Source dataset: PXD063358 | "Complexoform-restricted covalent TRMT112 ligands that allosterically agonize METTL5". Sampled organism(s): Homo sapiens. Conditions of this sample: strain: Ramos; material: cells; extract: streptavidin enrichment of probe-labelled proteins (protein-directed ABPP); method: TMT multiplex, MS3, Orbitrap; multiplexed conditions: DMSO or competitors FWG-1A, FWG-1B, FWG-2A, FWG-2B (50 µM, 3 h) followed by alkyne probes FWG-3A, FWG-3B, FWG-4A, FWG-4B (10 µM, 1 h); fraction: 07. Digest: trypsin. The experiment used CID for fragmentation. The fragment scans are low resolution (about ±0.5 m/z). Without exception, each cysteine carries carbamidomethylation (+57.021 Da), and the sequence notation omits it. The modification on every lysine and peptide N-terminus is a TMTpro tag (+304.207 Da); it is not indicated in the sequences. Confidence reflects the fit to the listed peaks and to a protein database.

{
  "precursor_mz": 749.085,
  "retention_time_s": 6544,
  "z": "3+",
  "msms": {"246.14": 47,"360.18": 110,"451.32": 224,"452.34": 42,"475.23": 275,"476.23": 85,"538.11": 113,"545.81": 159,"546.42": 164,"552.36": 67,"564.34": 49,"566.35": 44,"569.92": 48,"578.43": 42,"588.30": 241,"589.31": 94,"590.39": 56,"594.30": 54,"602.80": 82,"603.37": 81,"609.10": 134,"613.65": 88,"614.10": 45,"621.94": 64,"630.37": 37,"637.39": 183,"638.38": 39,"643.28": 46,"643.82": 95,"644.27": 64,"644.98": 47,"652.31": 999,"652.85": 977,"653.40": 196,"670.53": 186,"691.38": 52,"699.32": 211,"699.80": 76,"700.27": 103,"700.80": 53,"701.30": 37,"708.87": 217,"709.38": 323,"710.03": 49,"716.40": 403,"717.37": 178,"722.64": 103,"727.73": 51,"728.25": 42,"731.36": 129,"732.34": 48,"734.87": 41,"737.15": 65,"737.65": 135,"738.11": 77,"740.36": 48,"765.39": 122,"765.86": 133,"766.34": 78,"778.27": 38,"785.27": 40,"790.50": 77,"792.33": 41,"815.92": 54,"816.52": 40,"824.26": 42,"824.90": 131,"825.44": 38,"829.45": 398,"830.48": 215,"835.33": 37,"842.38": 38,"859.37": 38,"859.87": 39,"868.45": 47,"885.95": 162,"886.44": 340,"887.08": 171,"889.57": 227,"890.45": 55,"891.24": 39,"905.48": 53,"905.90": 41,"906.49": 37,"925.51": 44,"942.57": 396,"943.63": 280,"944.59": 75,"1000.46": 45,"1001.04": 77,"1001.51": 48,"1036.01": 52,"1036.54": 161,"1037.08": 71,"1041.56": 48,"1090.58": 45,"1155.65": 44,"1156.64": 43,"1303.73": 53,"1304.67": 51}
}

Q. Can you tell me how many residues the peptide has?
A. A total of 18 residues.

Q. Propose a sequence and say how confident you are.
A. LTATVDNANVLLQIDNAR (prob. 0.99)

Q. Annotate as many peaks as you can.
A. 246.14 y2 | 360.18 y3 | 475.23 y4 | 476.23 y4 isotope | 545.81 b8++ | 578.43 y10++ | 588.30 y5 | 589.31 y5 isotope | 602.80 b9++ | 613.65 y11++ | 652.31 b10++ | 691.38 b4 | 699.32 y6-NH3 | 709.38 b11++ | 716.40 y6 | 717.37 y6 isotope | 765.86 b12++ | 790.50 b5 | 829.45 y7 | 830.48 y7 isotope | 886.44 b14++ | 925.51 y8-NH3 | 942.57 y8 | 1036.54 b17++ | 1041.56 y9 | 1090.58 b8 | 1155.65 y10 | 1303.73 b10 | 1304.67 b10 isotope